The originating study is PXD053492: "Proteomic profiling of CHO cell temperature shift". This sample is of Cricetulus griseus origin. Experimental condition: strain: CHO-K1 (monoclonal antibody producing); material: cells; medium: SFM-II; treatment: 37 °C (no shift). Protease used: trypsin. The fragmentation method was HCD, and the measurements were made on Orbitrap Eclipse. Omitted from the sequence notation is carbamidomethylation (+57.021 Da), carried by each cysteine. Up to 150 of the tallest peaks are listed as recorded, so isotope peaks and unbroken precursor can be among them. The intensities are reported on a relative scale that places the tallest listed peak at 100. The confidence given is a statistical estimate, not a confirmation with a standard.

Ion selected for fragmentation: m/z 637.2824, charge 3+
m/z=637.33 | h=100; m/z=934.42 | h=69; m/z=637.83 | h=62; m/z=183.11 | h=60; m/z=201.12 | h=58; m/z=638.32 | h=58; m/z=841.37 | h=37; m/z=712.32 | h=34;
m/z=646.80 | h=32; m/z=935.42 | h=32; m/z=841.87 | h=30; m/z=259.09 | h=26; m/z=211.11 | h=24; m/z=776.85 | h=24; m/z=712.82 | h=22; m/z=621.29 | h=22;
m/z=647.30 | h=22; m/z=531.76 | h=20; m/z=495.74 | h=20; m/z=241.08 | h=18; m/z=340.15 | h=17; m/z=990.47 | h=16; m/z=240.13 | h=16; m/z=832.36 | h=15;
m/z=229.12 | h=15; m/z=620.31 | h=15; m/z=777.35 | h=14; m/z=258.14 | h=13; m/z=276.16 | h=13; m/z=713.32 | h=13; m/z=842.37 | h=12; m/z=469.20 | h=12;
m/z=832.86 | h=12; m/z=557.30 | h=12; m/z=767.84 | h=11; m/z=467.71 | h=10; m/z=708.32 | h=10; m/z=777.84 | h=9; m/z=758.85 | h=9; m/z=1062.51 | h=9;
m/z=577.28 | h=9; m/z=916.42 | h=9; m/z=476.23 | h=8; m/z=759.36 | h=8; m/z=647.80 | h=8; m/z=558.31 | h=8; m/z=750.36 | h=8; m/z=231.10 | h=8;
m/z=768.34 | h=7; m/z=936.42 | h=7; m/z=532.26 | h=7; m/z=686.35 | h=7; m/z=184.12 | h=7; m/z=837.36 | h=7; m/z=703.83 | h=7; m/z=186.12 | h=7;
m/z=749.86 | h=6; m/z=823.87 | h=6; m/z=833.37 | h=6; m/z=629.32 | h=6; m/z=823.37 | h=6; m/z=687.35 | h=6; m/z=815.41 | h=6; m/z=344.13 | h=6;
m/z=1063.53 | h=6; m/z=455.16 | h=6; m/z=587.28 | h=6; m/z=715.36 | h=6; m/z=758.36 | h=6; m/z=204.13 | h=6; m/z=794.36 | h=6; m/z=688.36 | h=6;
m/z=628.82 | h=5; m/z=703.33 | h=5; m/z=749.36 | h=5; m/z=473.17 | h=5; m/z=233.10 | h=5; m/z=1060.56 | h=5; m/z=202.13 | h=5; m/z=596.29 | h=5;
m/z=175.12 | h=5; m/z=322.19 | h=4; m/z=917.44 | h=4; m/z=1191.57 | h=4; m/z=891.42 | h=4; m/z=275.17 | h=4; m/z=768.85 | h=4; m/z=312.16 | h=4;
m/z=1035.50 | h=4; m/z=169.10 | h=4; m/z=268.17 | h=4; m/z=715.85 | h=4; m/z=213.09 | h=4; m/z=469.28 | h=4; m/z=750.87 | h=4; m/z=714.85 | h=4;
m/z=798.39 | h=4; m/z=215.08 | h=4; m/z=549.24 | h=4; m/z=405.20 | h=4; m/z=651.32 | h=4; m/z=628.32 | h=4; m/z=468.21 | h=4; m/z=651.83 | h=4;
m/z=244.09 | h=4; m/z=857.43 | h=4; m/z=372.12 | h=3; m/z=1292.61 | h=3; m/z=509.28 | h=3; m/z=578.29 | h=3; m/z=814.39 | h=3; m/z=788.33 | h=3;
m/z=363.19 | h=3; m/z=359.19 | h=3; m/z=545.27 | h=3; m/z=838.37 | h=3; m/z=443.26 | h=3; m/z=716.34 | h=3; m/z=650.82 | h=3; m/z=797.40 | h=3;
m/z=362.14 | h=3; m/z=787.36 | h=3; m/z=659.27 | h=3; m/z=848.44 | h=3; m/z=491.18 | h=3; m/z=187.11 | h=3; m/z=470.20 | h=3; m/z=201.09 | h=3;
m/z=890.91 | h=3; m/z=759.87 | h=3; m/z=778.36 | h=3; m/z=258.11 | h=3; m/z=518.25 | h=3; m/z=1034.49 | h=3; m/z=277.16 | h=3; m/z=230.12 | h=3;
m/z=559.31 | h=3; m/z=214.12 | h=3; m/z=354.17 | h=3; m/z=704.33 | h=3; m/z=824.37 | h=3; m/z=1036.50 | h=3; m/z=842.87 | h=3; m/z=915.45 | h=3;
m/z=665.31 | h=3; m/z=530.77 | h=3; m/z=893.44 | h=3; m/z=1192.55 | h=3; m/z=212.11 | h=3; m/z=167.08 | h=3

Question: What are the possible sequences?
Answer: EVEEMTEKPEMTAEEK
ID confidence: 99%

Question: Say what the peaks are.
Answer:
y(8) 934.42
a(2) 201.12
y(14)²⁺ 841.37
y(12)²⁺ 712.32
y(11)²⁺ 646.80
y(8) isotope 935.42
y(14)²⁺ isotope 841.87
internal EE 259.09
b(2)-H2O 211.11
y(13)²⁺ 776.85
y(12)²⁺ isotope 712.82
y(11)²⁺ isotope 647.30
y(9)²⁺ 531.76
internal EE-H2O 241.08
b(3)-H2O 340.15
y(14)-H2O²⁺ 832.36
b(2) 229.12
y(13)²⁺ isotope 777.35
y(2)-H2O 258.14
y(2) 276.16
y(12)²⁺ 2nd isotope 713.32
y(14)²⁺ 2nd isotope 842.37
b(4)-H2O 469.20
y(14)-H2O²⁺ isotope 832.86
y(13)-H2O²⁺ 767.84
y(8)²⁺ 467.71
y(6) 708.32
y(9) 1062.51
y(5) 577.28
y(4) 476.23
y(11)²⁺ 2nd isotope 647.80
internal TE 231.10
y(13)-H2O²⁺ isotope 768.34
y(8) 2nd isotope 936.42
y(9)²⁺ isotope 532.26
y(7) 837.36
y(12)-H2O²⁺ isotope 703.83
y(14)-H2O²⁺ 2nd isotope 833.37
internal EMT-H2O 344.13
y(9) isotope 1063.53
y(10)-H2O²⁺ 587.28
y(12)-H2O²⁺ 703.33
internal MT 233.10
a(2) isotope 202.13
y(13)-H2O²⁺ 2nd isotope 768.85
internal TE-H2O 213.09
internal MT-H2O 215.08
y(3) 405.20
y(8)²⁺ isotope 468.21
y(11) 1292.61
y(5) isotope 578.29
internal TEK 359.19
y(7) isotope 838.37
internal EMT 362.14
internal PEMTAE 659.27
internal EEMT 491.18
b(4)-H2O isotope 470.20
internal AE 201.09
y(15)²⁺ 890.91
y(2) isotope 277.16
y(12)-H2O²⁺ 2nd isotope 704.33
y(14)²⁺ 3rd isotope 842.87
b(2)-H2O isotope 212.11
Likely interfering peptide: NEGHEEKPLPPAQSLTQEGGPAAGK, charge 4, m/z 636.32; its peaks: y(2) 204.13, b(2) 244.09, y(3) 275.17, y(5) 443.26, y(7) 557.30, y(8) 686.35, y(10) 915.45, b(9) 1034.49